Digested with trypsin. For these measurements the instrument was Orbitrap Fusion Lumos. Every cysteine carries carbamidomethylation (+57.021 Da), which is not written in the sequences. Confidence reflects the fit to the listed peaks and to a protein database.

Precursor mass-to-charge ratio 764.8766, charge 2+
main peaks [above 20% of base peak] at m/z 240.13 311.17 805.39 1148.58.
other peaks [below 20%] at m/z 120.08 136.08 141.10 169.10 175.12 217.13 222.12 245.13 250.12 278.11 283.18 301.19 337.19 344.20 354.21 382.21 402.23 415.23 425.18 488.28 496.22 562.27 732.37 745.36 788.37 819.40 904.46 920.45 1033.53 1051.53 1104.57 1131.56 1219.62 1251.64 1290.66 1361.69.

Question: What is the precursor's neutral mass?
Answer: Subtract 1.00728 from the m/z and multiply the result by 2: 1527.739 Da.

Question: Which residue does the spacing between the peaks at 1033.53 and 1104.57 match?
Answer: The residue mass of alanine (A) is 71.04, which matches the gap of 71.04.

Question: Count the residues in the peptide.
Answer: Residues: 14.

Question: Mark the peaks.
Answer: 120.08: F immonium; 136.08: Y immonium; 250.12: a2; 278.11: b2; 283.18: y3-18; 301.19: y3; 402.23: y4; 425.18: b3; 496.22: b4; 562.27: y5; 732.37: y7; 819.40: y8; 920.45: y9; 1033.53: y10; 1104.57: y11; 1251.64: y12

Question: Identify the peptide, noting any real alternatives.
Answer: NYFAITSGICTGPK
Est. probability: 0.99
Other contenders: none
Probable co-eluting peptide: APAAAPFVPFSGGGQR [z=2] - 169.10: b2; 175.12: y1; 240.13: b3; 311.17: b4; 382.21: b5; 805.39: y8; 904.46: y9; 1051.53: y10; 1148.58: y11; 1219.62: y12; 1290.66: y13; 1361.69: y14